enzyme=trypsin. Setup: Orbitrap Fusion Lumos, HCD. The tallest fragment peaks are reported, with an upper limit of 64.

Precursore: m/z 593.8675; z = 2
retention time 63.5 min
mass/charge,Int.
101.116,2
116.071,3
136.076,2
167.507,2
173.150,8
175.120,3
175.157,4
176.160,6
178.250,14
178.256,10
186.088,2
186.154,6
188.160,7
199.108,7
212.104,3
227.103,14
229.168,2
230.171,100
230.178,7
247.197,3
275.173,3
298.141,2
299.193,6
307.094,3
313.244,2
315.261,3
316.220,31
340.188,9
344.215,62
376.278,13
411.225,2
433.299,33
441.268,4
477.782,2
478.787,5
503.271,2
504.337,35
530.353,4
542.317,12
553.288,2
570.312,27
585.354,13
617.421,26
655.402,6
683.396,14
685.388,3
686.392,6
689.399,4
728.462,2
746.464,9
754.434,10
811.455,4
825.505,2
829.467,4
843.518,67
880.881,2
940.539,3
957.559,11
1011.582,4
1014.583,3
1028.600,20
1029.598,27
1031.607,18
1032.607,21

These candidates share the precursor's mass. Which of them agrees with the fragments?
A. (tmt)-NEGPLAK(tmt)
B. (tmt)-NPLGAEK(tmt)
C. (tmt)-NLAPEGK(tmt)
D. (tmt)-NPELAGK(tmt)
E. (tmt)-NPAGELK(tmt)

D, which is (tmt)-NPELAGK(tmt). Looking at matched b and y ions, we get 4 for A, 6 for B, 6 for C, 12 for D and 6 for E.

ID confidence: very strong
Ions assigned:
| m/z | ion |
|---|---|
| 199.108 | internal PE-CO |
| 227.103 | internal PE |
| 230.171 | tag ion |
| 316.220 | a1 |
| 340.188 | internal PEL |
| 344.215 | b1 |
| 376.278 | y1 |
| 411.225 | internal PELA |
| 433.299 | y2 |
| 441.268 | b2 |
| 504.337 | y3 |
| 542.317 | a3 |
| 553.288 | b3-NH3 |
| 570.312 | b3 |
| 585.354 | parent-NH3++ |
| 617.421 | y4 |
| 655.402 | a4 |
| 683.396 | b4 |
| 746.464 | y5 |
| 754.434 | b5 |
| 811.455 | b6 |
| 825.505 | y6-H2O |
| 843.518 | y6 |